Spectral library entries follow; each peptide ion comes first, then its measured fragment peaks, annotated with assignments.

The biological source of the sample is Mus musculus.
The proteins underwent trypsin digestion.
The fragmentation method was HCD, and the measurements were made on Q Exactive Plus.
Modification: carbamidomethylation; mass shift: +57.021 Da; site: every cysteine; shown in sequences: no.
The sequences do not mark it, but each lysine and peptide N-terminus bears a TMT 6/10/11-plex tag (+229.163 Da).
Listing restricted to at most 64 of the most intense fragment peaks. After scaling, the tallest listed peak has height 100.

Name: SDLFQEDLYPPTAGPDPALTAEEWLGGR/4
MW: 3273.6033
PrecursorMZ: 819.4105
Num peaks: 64
101.071 12 immonium Q
102.055 15 immonium E
110.071 9
120.081 61 immonium F
136.075 91 immonium Y
141.102 9 int. PA-CO
145.097 10 int. TA-CO
155.081 9 int. GP
158.092 13 y1-NH3
159.091 32 immonium W
169.097 17 int. PA
172.115 23
173.092 15 int. TA
175.119 35 y1
181.097 9 int. PT-H2O
197.128 13
199.107 8 int. PT
201.086 10 int. AE
201.123 10
213.087 17 int. PD
227.066 9 int. ED-H2O
230.170 36 intact tag
232.140 10 y2
241.081 11
243.133 9
245.076 19 int. ED
248.180 10
252.134 14
258.108 10 int. QE
263.191 15
270.108 12 int. GPD
278.149 8 int. PPT-H2O
289.161 48 y3
296.159 15 int. PPT
346.694 14
355.124 8 int. QED-H2O
367.179 9
367.198 12 int. PPTA
373.134 15 int. QED
376.275 23
402.245 28 y4
410.723 9
424.218 11 int. PPTAG
430.204 10
432.228 41 b2
500.757 12
539.245 10 int. PTAGPD
545.312 70 b3
588.324 38 y5
618.286 8
636.297 81
692.380 58 b4
717.365 26 y6
804.386 28
846.407 32 y7
917.447 31 y8
949.480 11 b6
967.981 19 y19++
1018.492 35 y9
1064.506 100 b7
1131.577 13 y10
1177.591 36 b8
1299.666 33 y12
1340.654 18 b9
Confidence in the match: probable, 90%

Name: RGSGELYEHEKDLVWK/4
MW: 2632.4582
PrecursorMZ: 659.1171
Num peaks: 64
110.071 69 immonium H
120.080 12
136.075 44 immonium Y
159.091 14 immonium W
175.118 29
176.159 12
230.169 100 intact tag
248.179 92
267.108 8 int. EH
288.202 26
315.258 12
343.253 17
344.699 16
358.696 52 b5++
370.199 13
376.273 45 y1
401.242 9
415.238 17 b6++
482.772 13
496.769 16 b7++
504.968 9 y8+++
529.332 10
546.307 16
547.297 8
561.291 32 b8++
562.352 82 y2
582.651 12
602.333 11 y10+++
614.983 16
620.657 62 b12+++
623.896 28 y6++
629.819 15 b9++
630.321 18 b9++ M+1
631.397 8
638.037 8
649.023 8
654.866 23 precursor-NH3++++
655.116 19 precursor-NH3++++ M+1
661.420 25 y3
688.420 16 y7++
688.917 17 y7++ M+1
691.375 8 b14+++
691.710 13 b14+++ M+1
694.342 17 b10++
699.359 11 b5-NH3
716.384 29 b5
739.393 9 int. HEKD
756.947 24 y8++
774.503 26 y4
779.923 8
801.475 8 a6
812.448 10 b6-NH3
821.110 9
821.464 11 y9++
826.114 21
829.469 13 b6
844.438 11
864.450 15 b11-NH3++
889.529 11 y5
909.473 11
930.986 10
992.531 9 b7
1093.577 9 a8
1121.573 18 b8
Confidence in the match: secure, 99%